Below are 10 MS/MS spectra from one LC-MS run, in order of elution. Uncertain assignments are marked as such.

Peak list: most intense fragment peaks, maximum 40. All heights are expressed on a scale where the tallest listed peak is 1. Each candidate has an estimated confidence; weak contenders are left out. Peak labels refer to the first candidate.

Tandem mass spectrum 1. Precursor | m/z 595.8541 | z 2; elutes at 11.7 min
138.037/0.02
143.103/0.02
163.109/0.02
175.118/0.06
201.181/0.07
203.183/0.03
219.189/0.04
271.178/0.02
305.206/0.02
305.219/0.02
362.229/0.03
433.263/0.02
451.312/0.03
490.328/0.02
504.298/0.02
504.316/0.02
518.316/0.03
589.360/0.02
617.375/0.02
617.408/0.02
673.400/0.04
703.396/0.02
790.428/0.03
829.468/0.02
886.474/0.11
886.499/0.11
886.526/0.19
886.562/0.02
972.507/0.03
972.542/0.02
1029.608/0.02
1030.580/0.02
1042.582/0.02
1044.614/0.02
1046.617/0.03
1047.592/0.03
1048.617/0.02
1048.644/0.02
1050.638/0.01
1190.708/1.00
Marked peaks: 175.118 -> y1 +R, 673.400 -> y7, 829.468 -> y9 +GV, 362.229 -> b1 +(itraq8)-G, 518.316 -> b3 +GV, 589.360 -> b4 +A, 703.396 -> b6 +GG, 790.428 -> b7 +S, 271.178 -> y2-NH3, 490.328 -> a3, 1190.708 -> p
ID: (itraq8)-GGVAGGSILR (confidence 0.90)
Modified residues: an iTRAQ 8-plex tag on the N-terminus
Elemental formula: C44[13C]7H91N16[15N]O15
Theoretical neutral mass: 1189.7086 Da
Order taken from the database: G2-V3

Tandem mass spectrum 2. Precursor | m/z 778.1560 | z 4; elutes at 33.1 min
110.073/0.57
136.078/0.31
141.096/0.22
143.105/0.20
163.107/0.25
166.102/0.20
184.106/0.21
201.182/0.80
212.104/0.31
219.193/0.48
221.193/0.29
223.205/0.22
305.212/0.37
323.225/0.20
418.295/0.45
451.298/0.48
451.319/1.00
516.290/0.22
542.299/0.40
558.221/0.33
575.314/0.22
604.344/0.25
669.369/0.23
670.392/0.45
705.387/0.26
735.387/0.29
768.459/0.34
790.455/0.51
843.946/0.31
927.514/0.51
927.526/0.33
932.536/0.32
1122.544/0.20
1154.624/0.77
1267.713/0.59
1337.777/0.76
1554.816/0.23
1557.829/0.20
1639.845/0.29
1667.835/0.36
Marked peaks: 451.319 -> y1 +K(itraq8), 768.459 -> y4 +VSM, 418.295 -> b1 +(itraq8)-L, 790.455 -> b5, 927.514 -> b6 +H, 542.299 -> b8++ +VG, 1154.624 -> b9 +A, 1267.713 -> b10 +L, 1667.835 -> b14-H2O, 110.073 -> imm. H, 305.212 -> whole tag
ID: (itraq8)-LISGDHVGALAMSEPNSGSDVVSMK(itraq8) (confidence 0.90)
Modified residues: an iTRAQ 8-plex tag on the N-terminus and an iTRAQ 8-plex tag on K25
Elemental formula: C118[13C]14H221N35[15N]2O44S2
Theoretical neutral mass: 3108.6045 Da
Order taken from the database: I2-D5, V7-G8, A11-V21, V22-M24

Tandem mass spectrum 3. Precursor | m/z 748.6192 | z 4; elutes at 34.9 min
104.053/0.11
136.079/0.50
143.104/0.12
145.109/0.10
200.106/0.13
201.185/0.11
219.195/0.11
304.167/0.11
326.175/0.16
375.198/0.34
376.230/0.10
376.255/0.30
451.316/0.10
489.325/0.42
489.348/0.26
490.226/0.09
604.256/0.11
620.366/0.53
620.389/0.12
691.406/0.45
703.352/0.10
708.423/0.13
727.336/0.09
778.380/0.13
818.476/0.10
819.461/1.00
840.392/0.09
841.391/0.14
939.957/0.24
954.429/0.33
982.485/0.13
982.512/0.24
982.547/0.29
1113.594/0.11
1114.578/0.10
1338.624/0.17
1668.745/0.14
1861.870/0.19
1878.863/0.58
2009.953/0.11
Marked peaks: 375.198 -> y3 +ERA, 490.226 -> y4 +D, 604.256 -> y5 +N, 840.392 -> y7 +HV, 954.429 -> y8 +N, 1338.624 -> y12, 1668.745 -> y15 +DSQ, 1878.863 -> y17 +PL, 939.957 -> y17++, 2009.953 -> y18 +M, 376.255 -> b1 +(itraq8)-A, 489.325 -> b2 +I, 620.366 -> b3 +M, 691.406 -> b4 +A, 819.461 -> b5 +Q, 982.547 -> b6 +Y, 1113.594 -> b7 +M, 1861.870 -> y17-NH3, 104.053 -> imm. M
ID: (itraq8)-AIMAQYMPLDSQGEVVNHVNDERA (confidence 0.99)
Modified residues: an iTRAQ 8-plex tag on the N-terminus
Elemental formula: C120[13C]7H203N36[15N]O42S2
Theoretical neutral mass: 2990.4533 Da
Order taken from the database: P8-L9, D10-Q12, G13-V16, H18-V19, E22-A24

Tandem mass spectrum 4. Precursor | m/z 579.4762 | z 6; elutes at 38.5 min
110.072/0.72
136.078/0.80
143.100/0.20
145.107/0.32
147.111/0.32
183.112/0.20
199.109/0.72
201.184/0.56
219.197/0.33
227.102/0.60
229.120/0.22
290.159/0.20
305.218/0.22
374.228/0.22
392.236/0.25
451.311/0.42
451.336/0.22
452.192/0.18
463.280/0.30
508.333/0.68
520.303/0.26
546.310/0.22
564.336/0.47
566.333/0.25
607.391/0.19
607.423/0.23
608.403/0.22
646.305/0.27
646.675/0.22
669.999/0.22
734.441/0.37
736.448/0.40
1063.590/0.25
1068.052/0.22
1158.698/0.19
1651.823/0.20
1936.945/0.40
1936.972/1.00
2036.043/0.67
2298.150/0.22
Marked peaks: 451.311 -> y1 +K(itraq8), 508.333 -> y2 +G, 736.448 -> y4 +EV, 463.280 -> b2 +(itraq8)-SA, 564.336 -> b3 +T, 734.441 -> b5 +IG, 1063.590 -> b8 +ITD, 1651.823 -> b13, 1936.972 -> b16 +LGD, 2036.043 -> b17 +V, 1068.052 -> b18++ +V, 2298.150 -> b19 +Y, 546.310 -> b3-H2O, 199.109 -> int(PE-CO), 227.102 -> int(PE), 229.120 -> int(VE), 110.072 -> imm. H, 136.078 -> imm. Y
ID: (itraq8)-SATIGITDHAQDHLGDVVYVELPEVGK(itraq8) (confidence 0.90)
Modified residues: an iTRAQ 8-plex tag on the N-terminus and an iTRAQ 8-plex tag on K27
Elemental formula: C140[13C]14H247N39[15N]2O49
Theoretical neutral mass: 3470.8507 Da
Order taken from the database: S1-A2, I4-G5, I6-D8, H9-H13, L14-D16, V20-P23, E24-V25

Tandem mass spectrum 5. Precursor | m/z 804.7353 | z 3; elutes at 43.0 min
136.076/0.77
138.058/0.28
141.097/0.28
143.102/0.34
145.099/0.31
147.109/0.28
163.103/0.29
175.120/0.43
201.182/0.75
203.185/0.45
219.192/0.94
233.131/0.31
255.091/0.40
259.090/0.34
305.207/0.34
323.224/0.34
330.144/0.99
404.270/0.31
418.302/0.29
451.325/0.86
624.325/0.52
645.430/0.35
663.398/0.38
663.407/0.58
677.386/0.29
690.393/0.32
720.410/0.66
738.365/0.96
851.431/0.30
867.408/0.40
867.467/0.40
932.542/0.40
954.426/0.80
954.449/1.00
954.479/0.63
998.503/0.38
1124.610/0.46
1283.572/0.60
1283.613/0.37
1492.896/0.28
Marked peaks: 451.325 -> y1 +K(itraq8), 663.398 -> y3 +PD, 720.410 -> y4 +G, 867.467 -> y5 +F, 998.503 -> y6 +M, 624.325 -> b3 +(itraq8)-GFD, 738.365 -> b4 +N, 867.408 -> b5 +E, 954.449 -> b6 +S, 1283.572 -> b9-H2O, 136.076 -> imm. Y
ID: (itraq8)-GFDNESPYSIMFGPDK(itraq8) (confidence 0.90)
Modified residues: an iTRAQ 8-plex tag on the N-terminus and an iTRAQ 8-plex tag on K16
Elemental formula: C95[13C]14H162N24[15N]2O33S
Theoretical neutral mass: 2411.1929 Da
Order taken from the database: G1-D3, P7-I10, P14-D15

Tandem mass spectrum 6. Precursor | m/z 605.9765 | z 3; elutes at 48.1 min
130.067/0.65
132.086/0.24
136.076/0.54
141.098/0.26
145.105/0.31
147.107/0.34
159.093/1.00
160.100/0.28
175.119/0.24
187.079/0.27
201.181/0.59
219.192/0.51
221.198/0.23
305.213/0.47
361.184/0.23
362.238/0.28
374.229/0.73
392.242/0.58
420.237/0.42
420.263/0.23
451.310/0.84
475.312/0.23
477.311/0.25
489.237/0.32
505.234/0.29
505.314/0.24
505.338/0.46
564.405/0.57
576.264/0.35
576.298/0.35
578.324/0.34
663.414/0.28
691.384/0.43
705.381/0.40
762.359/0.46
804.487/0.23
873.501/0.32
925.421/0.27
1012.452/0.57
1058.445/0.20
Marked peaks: 175.119 -> y1 +R, 361.184 -> y3 +AD, 489.237 -> y4 +Q, 576.264 -> y5 +S, 762.359 -> y6 +W, 925.421 -> y7 +Y, 1012.452 -> y8 +S, 392.242 -> b1 +(itraq8)-S, 505.338 -> b2 +I, 804.487 -> b4 +WI, 873.501 -> b5-H2O, 663.414 -> a3, 136.076 -> imm. Y, 159.093 -> imm. W, 305.213 -> whole tag
ID: (itraq8)-SIWISYWSQADR (confidence 0.99)
Modified residues: an iTRAQ 8-plex tag on the N-terminus
Elemental formula: C77[13C]7H122N21[15N]O23
Theoretical neutral mass: 1814.9258 Da
Order taken from the database: W3-I4, A10-D11

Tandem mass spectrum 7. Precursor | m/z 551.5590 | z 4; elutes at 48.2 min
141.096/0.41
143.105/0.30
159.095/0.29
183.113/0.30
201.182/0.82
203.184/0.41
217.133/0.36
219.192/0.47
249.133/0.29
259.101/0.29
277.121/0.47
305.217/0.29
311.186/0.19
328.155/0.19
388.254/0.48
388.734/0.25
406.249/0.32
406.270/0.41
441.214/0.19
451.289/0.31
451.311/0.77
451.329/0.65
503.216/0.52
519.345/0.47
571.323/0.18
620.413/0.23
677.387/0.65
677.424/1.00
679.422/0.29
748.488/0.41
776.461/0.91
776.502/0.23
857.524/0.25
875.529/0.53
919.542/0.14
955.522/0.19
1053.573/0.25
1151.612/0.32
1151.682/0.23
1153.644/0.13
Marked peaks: 451.311 -> y1 +K(itraq8), 679.422 -> y3 +EV, 955.522 -> y5 +FE, 519.345 -> b2 +(itraq8)-TI, 677.424 -> b4 +TG, 1151.682 -> b8, 857.524 -> b6-H2O
ID: (itraq8)-TITGVVFEPFEEVK(itraq8) (confidence 0.45); alternatively (itraq8)-TLTGVVFEPFEEVK(itraq8) (confidence 0.45)

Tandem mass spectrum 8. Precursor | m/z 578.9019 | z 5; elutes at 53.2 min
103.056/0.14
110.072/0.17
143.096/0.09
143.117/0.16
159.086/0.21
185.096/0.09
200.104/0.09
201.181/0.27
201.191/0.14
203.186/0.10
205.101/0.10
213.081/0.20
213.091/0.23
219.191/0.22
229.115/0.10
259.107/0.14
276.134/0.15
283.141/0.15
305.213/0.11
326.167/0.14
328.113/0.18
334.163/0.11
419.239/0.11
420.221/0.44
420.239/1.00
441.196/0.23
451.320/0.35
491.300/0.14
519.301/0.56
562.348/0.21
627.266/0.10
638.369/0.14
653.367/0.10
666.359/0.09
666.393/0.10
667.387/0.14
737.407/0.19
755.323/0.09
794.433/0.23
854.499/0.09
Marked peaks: 451.320 -> y1 +K(itraq8), 854.499 -> y5, 420.239 -> b1 +(itraq8)-D, 519.301 -> b2 +V, 737.407 -> b4 +FA, 794.433 -> b5 +G, 562.348 -> y2-NH3, 419.239 -> y5-NH3++, 638.369 -> a3, 276.134 -> int(FAG), 326.167 -> int(IDP), 328.113 -> int(DPD), 441.196 -> int(IDPD), 305.213 -> whole tag
ID: (itraq8)-DVFAGIDPDLDAQVEFGAFQK(itraq8) (confidence 0.90)
Modified residues: an iTRAQ 8-plex tag on the N-terminus and an iTRAQ 8-plex tag on K21
Elemental formula: C118[13C]14H200N30[15N]2O40
Theoretical neutral mass: 2889.5010 Da
Order taken from the database: F3-A4, I6-F16, G17-Q20

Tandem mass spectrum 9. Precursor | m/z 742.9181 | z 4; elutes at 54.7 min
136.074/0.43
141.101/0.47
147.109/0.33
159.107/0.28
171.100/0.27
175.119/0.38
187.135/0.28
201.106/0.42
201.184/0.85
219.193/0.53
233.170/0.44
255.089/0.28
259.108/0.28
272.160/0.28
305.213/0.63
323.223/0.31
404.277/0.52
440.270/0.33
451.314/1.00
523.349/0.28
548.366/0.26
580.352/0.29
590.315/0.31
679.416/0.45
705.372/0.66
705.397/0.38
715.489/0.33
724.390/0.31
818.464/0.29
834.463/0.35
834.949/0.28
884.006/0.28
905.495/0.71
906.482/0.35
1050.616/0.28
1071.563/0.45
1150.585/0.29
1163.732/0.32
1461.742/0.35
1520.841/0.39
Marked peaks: 175.119 -> y1 +R, 1050.616 -> y7, 1520.841 -> y11, 834.463 -> y12++ +F, 884.006 -> y13++ +V, 404.277 -> b1 +(itraq8)-V, 705.372 -> b4 +ADD, 818.464 -> b5 +L, 905.495 -> b6 +S, 1071.563 -> b8-H2O, 305.213 -> whole tag
ID: (itraq8)-VADDLSPSIVFIDEIDAVGTK(itraq8)R (confidence 0.90)
Modified residues: an iTRAQ 8-plex tag on the N-terminus and an iTRAQ 8-plex tag on K21
Elemental formula: C118[13C]14H218N32[15N]2O42
Theoretical neutral mass: 2967.6378 Da
Order taken from the database: A2-D4, P7-I9, I12-I15, D16-K21

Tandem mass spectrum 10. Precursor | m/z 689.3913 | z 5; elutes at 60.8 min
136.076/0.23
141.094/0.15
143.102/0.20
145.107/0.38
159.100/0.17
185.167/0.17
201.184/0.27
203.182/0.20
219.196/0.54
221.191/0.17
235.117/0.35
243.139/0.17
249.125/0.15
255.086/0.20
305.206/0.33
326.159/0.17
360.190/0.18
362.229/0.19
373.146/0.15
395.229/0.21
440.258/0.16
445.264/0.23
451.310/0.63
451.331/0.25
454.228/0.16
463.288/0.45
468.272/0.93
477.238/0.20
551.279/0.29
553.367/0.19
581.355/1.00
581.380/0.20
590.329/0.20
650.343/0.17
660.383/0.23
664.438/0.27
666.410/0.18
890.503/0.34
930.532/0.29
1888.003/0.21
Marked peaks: 451.310 -> y1 +K(itraq8), 666.410 -> y3 +TN, 1888.003 -> y14, 468.272 -> b1 +(itraq8)-Y, 581.355 -> b2 +L, 890.503 -> b5 +PPD, 553.367 -> a2, 454.228 -> int(PDLQ), 477.238 -> int(LPHE), 551.279 -> int(PPDLQ), 590.329 -> int(PHEIL), 650.343 -> int(PPDLQV), 136.076 -> imm. Y
ID: (itraq8)-YLPPDLQVVLISATLPHEILEMTNK(itraq8) (confidence 0.90)
Modified residues: an iTRAQ 8-plex tag on the N-terminus and an iTRAQ 8-plex tag on K25
Elemental formula: C144[13C]14H260N36[15N]2O44S
Theoretical neutral mass: 3441.9407 Da
Order taken from the database: P3-D5, L6-I11, S12-M22, T23-N24

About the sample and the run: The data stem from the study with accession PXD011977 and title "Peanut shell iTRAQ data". Sample origin: Arachis hypogaea. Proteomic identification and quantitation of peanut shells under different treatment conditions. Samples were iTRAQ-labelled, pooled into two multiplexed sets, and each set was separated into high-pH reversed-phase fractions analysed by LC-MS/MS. Conditions of this sample: run type: fraction series; material: shell; extract: high-pH reversed-phase peptide fraction; itraq channels: mixed treatment conditions. Proteins were digested with trypsin. Run on TripleTOF 5600.